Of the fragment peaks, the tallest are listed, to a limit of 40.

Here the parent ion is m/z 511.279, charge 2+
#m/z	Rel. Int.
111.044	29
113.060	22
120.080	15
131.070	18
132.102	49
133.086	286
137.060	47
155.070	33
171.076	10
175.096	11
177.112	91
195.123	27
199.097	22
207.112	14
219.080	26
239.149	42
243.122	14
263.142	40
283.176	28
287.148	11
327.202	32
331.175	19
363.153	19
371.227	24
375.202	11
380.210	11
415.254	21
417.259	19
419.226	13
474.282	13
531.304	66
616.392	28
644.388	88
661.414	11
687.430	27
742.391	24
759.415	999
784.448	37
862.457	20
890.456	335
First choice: RIFGGLDML (99%)
Molecular formula: C46H76N12O12S
Theoretical neutral mass: 1020.5426 Da
Share of listed intensity explained: 65%
From protein: Acidic leucine-rich nuclear phosphoprotein 32 family member B (ANP32B, Q92688)
Protein positions: 75-83
Neutral mass: 1020.543 Da
Labelled peaks:
759.415 b7
890.456 b8
644.388 b6
531.304 b5
132.102 y1
263.142 y2
616.392 a6
742.391 b7-NH3
862.457 a8
417.259 b3
120.080 Imm-F
474.282 b4
375.202 internal-IFGG
380.210 b7 2+

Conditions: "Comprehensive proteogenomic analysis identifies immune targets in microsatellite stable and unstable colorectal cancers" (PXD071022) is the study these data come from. Source organism: Homo sapiens. The sample: material: primary tumor tissue (colon); clinical group: mucinous adenocarcinoma; extract: HLA class I peptides (W6/32 immunoprecipitation). Digestion: none; peptides measured without protease treatment. Spectra were acquired on Orbitrap Ascend.